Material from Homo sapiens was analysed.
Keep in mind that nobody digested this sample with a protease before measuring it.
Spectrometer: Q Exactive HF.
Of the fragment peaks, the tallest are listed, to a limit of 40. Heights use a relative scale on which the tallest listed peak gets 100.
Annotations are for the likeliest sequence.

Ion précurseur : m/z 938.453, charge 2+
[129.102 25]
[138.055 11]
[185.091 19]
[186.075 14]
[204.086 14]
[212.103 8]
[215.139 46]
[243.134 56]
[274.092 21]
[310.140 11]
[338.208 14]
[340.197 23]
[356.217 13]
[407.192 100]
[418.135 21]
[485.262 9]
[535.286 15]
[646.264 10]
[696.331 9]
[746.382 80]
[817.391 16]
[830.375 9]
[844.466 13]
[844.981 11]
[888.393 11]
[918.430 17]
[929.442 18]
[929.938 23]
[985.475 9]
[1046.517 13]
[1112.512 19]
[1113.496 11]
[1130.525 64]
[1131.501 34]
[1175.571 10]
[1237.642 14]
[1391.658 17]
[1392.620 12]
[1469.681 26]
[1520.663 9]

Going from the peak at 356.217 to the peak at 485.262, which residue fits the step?
Observed 129.045, residue mass 129.043, matched to glutamate (E).

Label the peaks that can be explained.
m/z 310.140: y3+ +SGF
m/z 407.192: y4+ +P
m/z 535.286: y5+ +K
m/z 746.382: y7+ +PN
m/z 918.430: y9+ +GD
m/z 1046.517: y10+ +K
m/z 1175.571: y11+ +E
m/z 1391.658: y13+ +SE
m/z 696.331: y13++
m/z 1520.663: y14+ +E
m/z 817.391: y15++ +L
m/z 243.134: b2+ +EI
m/z 356.217: b3+ +L
m/z 485.262: b4+ +E
m/z 830.375: b7+ +SEE
m/z 1130.525: b10+ +KGD
m/z 338.208: b3-H2O+
m/z 1112.512: b10-H2O+
m/z 1113.496: b10-NH3+
m/z 215.139: a2+
m/z 929.442: precursor-H2O++
m/z 929.938: precursor-NH3++
m/z 185.091: int PS
m/z 212.103: int PN
m/z 340.197: int PNK

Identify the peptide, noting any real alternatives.
1) EILESEEKGDPNKPSGF (firm)

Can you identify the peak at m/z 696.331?
The peak at m/z 696.331 comes from y13++, that is, the last 13 residues (SEEKGDPNKPSGF), charge 2+.